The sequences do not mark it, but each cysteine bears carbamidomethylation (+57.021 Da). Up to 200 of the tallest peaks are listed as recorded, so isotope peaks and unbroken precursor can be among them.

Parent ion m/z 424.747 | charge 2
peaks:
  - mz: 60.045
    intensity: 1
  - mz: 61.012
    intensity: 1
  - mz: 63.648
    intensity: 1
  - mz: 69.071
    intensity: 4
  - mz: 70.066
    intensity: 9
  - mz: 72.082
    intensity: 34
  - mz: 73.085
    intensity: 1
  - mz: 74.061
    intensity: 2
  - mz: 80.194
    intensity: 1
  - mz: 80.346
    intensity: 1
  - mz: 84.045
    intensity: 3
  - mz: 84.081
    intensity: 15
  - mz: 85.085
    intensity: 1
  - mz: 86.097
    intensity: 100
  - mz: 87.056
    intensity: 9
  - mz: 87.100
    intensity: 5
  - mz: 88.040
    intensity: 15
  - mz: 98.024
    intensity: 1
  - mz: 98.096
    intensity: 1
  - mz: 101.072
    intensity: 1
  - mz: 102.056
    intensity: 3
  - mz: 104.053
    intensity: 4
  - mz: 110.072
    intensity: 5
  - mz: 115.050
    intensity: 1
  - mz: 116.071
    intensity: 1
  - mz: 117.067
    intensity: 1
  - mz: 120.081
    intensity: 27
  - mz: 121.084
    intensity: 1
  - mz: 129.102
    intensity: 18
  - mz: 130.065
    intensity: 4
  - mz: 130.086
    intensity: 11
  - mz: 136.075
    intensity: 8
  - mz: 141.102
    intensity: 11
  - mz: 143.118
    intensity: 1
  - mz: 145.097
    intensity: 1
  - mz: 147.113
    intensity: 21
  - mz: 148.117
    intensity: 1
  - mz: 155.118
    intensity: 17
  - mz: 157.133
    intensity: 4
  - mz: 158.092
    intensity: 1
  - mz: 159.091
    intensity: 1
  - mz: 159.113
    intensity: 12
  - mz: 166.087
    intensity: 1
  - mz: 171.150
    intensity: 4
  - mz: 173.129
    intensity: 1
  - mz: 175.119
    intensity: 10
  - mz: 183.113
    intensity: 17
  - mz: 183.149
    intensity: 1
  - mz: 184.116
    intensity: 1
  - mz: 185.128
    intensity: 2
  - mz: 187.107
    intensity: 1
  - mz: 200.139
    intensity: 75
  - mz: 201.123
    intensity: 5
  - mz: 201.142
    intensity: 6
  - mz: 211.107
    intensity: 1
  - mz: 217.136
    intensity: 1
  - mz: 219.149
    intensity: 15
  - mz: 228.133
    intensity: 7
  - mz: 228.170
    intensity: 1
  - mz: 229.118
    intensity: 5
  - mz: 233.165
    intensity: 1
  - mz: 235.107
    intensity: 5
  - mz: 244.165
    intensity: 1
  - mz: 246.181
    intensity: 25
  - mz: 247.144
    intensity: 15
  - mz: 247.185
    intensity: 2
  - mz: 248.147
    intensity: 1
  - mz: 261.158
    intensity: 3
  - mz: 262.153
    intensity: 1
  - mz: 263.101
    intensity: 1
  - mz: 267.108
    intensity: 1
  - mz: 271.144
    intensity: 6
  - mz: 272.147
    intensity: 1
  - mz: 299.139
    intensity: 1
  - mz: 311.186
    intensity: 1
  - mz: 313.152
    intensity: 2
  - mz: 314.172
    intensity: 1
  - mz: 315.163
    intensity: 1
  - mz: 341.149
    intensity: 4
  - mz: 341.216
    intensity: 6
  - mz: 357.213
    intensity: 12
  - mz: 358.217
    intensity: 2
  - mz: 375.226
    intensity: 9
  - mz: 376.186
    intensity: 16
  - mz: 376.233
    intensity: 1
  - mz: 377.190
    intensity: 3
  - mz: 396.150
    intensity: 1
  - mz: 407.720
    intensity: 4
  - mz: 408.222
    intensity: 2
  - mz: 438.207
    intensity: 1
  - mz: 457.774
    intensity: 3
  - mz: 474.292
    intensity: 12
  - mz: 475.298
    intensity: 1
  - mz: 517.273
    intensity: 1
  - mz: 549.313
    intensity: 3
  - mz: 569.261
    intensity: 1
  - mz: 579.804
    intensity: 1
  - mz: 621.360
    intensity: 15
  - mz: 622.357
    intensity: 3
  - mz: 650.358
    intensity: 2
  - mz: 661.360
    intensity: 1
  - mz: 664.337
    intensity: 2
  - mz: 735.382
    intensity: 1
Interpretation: NIFVEVK
Reliability: secure, 99%
Modified residues: none; Chemical formula: C40H65N9O11; Explained intensity: 70%; Backbone bonds with an ion: 5 of 6; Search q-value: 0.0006; Measured neutral mass: 847.479 Da; Residues the ladder does not order: N1-I2
Annotated peaks:
147.11	y1
246.18	y2
375.23	y3
474.29	y4
621.36	y5
311.19	y5²⁺
228.13	b2
129.10	y1-H2O
130.09	y1-NH3
228.17	y2-H2O
357.21	y3-H2O
211.11	b2-NH3
87.06	a1
200.14	a2
201.12	internal VE-CO
219.15	internal FV-CO
229.12	internal VE
233.17	internal IF-CO
247.14	internal FV
261.16	internal IF
376.19	internal FVE
72.08	imm. V
84.05	imm. E-H2O
84.08	imm. K-NH3
86.10	imm. L/I
102.06	imm. E
120.08	imm. F
73.09	imm. V iso1
85.09	imm. K-NH3 iso1
87.10	imm. L/I iso1
121.08	imm. F iso1
148.12	y1 iso1
201.14	a2 iso1
247.19	y2 iso1
248.15	internal FV iso1
358.22	y3-H2O iso1
376.23	y3 iso1
377.19	internal FVE iso1
475.30	y4 iso1

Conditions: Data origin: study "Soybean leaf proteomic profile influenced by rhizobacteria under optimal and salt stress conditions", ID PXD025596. The sample originates from Glycine max. Sample details: material: leaf; setting: growth chamber, vermiculite; time: 28 days after planting. The protease used was trypsin. Spectrometer: Q Exactive HF.